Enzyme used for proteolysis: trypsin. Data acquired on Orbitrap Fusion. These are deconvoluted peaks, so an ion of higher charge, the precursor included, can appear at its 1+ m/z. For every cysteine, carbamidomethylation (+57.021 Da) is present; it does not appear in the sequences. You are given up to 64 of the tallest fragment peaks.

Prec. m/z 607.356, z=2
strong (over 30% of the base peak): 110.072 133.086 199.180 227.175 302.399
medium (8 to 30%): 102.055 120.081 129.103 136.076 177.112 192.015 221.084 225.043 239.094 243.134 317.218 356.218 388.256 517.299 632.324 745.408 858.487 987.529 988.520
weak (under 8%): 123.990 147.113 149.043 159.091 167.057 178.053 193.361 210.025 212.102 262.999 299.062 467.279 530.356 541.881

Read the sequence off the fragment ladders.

The precursor at m/z 607.356 with charge 2+ has a neutral mass of 1212.697 Da.

y series, read from the C-terminus, beginning at water plus a proton (19.018):
y1 147.113: +128.095 = K
y3 317.218: +170.105 = maybe A + V, or G + L/I; order not shown
y4 388.256: +71.038 = A
y5 517.299: +129.043 = E
y6 632.324: +115.025 = D
y7 745.408: +113.084 = L/I
y8 858.487: +113.079 = L/I
y9 987.529: +129.042 = E
What is left from the last y ion to MH+: 226.18 = a gap consistent with L/I + L/I

The b ions, taken from the N-terminus, build up from a proton (1.007):
b2 227.175: +226.168 = a gap consistent with L/I + L/I
b3 356.218: +129.043 = E

Combined: {226.168}ELLDEA{170.105}K. These steps give only the mass of each gap. L = Leu or Ile.

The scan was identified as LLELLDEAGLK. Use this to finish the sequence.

226.168: LL, 226.168 by calculation
170.105: GL, 170.106 by calculation
The peptide's calculated mass is 1212.697 Da.

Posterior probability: 0.99
Fragment assignments:
  147.113 y1
  317.218 y3
  388.256 y4
  517.299 y5
  632.324 y6
  745.408 y7
  858.487 y8
  987.529 y9
  227.175 b2
  356.218 b3
  129.103 y1-H2O
  199.180 a2
  243.134 int. LE
  102.055 Imm-E